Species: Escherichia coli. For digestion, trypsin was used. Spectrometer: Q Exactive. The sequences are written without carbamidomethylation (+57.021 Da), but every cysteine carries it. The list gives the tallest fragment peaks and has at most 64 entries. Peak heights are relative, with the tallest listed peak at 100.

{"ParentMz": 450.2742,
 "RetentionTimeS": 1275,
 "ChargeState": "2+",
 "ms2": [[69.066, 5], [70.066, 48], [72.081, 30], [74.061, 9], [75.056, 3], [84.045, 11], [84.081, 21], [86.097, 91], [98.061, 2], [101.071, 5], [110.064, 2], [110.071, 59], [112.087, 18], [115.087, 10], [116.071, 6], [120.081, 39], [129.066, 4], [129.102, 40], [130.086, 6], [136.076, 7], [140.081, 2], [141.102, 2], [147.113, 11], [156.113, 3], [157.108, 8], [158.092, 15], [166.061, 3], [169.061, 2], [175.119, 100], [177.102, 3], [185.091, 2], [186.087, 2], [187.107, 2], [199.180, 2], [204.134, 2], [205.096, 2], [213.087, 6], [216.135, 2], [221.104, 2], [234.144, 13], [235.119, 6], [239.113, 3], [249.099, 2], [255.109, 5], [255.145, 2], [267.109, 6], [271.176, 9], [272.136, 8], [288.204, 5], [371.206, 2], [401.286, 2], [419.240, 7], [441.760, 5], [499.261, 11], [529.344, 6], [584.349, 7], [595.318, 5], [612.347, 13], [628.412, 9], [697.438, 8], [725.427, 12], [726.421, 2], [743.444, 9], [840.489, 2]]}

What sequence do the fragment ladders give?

The neutral mass calculated from the precursor m/z 450.2742 and charge 2+ is 898.534 Da.

y ions, from the C-terminus, starting at water plus a proton (19.018):
y1 175.119: +156.101 = R
y2 288.204: +113.085 = L/I
y3 401.286: +113.082 = L/I
y4 529.344: +128.058 = Q
y5 628.412: +99.068 = V
y6 743.444: +115.032 = D
Delta (MH+ - last y): 156.10 = R

With a proton (1.007) as the starting point, the b ladder from the N-terminus reads:
b2 272.136: +271.129 = tentatively D + R, order unknown
b3 371.206: +99.070 = V
b4 499.261: +128.055 = Q
b5 612.347: +113.086 = L/I
b6 725.427: +113.080 = L/I
From the last b ion up to MH+ less water: 156.10 = R

The peptide RDVQLLR is the match, with a theoretical mass of 898.535 Da. These steps cannot tell L from I.

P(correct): 99%
Assignments: 175.119 -> y1, 86.097 -> Imm-L/I, 72.081 -> Imm-V, 112.087 -> Imm-R-NH3, 158.092 -> y1-NH3, 612.347 -> b5, 725.427 -> b6, 84.045 -> Imm-Q-NH3, 499.261 -> b4, 628.412 -> y5, 743.444 -> y6, 271.176 -> y2-NH3, 272.136 -> b2, 157.108 -> y1-H2O, 697.438 -> a6, 584.349 -> a5, 529.344 -> y4, 101.071 -> Imm-Q, 595.318 -> b5-NH3, 441.760 -> p-NH3(2+), 288.204 -> y2, 255.109 -> b2-NH3, 726.421 -> y6-NH3, 371.206 -> b3, 401.286 -> y3